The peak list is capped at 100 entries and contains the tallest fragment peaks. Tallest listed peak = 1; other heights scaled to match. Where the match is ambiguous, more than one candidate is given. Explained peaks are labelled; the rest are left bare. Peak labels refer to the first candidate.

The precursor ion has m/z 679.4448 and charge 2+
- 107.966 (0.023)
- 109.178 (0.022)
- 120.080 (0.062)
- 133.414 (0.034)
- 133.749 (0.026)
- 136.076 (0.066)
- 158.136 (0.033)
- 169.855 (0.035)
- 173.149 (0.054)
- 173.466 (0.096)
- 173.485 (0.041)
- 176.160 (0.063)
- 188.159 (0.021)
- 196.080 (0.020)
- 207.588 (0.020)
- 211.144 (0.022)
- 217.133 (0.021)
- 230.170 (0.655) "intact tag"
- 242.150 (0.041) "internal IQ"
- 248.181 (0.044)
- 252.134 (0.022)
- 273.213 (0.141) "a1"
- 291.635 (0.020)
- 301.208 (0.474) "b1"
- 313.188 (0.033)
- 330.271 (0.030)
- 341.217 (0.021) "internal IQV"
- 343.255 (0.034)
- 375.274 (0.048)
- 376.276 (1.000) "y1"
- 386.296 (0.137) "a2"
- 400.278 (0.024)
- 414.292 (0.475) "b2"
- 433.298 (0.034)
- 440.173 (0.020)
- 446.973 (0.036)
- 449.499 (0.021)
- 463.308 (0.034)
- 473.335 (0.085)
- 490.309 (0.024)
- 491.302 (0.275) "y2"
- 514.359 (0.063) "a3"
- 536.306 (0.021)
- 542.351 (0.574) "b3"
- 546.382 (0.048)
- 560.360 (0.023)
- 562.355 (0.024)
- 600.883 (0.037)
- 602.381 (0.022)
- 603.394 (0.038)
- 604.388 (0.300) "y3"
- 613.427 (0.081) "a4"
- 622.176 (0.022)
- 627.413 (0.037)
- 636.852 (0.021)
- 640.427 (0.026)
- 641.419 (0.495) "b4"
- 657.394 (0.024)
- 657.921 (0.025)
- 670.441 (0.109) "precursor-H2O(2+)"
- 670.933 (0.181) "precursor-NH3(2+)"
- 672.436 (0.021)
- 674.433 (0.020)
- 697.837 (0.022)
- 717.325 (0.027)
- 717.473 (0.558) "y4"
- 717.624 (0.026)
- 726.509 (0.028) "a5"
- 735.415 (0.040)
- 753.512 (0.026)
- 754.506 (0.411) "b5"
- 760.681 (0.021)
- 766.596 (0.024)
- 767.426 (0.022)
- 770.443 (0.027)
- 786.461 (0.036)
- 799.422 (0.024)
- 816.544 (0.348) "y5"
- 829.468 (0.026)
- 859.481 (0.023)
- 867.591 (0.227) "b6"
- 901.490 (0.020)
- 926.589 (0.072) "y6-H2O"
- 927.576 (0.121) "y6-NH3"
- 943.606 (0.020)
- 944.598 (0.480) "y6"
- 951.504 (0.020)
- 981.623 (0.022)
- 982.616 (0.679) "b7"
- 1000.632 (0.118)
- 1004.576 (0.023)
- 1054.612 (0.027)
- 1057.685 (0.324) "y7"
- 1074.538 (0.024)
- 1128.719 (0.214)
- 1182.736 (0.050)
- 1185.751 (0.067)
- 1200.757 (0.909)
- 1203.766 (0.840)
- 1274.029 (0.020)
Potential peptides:
- (+229.16)-AIQVLLDK(+229.16) (prob. 0.98)
Chemical formula: C57[13C]8H114N12[15N]2O16 | Precursor mass error: +0.3 ppm | Precursor neutral mass: 1356.875 Da | Residues whose order the peaks leave open: none

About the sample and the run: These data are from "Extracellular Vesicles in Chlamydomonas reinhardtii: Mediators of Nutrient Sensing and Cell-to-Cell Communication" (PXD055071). The sample was prepared from Chlamydomonas reinhardtii. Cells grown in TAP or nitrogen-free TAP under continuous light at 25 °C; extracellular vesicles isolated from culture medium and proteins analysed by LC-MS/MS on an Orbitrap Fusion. The peptides come from proteins digested with trypsin. Instrument = Orbitrap Fusion; fragmentation = HCD.